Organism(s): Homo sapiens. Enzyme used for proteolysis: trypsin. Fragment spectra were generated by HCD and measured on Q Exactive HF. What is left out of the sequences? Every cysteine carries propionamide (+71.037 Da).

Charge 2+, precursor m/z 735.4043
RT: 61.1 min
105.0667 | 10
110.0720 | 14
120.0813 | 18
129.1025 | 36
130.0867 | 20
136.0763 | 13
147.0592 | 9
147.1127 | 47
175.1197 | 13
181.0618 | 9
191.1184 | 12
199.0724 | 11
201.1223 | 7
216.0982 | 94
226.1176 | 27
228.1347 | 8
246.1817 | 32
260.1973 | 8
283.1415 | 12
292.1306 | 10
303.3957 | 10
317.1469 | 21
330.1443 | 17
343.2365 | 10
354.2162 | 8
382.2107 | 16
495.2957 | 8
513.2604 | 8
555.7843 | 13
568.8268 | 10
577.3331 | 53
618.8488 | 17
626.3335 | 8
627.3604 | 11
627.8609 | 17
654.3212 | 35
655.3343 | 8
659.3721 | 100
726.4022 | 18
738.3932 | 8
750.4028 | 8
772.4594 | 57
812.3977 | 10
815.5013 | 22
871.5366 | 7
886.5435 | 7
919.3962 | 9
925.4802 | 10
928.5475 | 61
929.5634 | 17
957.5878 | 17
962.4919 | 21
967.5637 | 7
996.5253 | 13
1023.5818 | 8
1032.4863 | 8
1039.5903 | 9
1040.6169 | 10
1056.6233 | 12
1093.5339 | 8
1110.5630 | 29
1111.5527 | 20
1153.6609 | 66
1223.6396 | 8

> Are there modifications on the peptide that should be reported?
No reportable modification.

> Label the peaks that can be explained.
147.1127 (y_1 +K), 260.1973 (y_2 +L), 659.3721 (y_6), 772.4594 (y_7 +L), 871.5366 (y_8 +V), 928.5475 (y_9 +G), 1153.6609 (y_11 +PQ), 577.3331 (y_11++), 627.8609 (y_12++ +T), 216.0982 (b_2 +TN), 317.1469 (b_3 +T), 129.1025 (y_1-H2O), 130.0867 (y_1-NH3), 1039.5903 (y_10-NH3), 568.8268 (y_11-NH3++), 618.8488 (y_12-H2O++), 199.0724 (b_2-NH3), 726.4022 (p-H2O++), 226.1176 (PQ internal), 283.1415 (PQG internal), 382.2107 (PQGV internal), 495.2957 (PQGVL internal)

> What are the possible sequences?
TNTPQGVLPSSQLK [99%]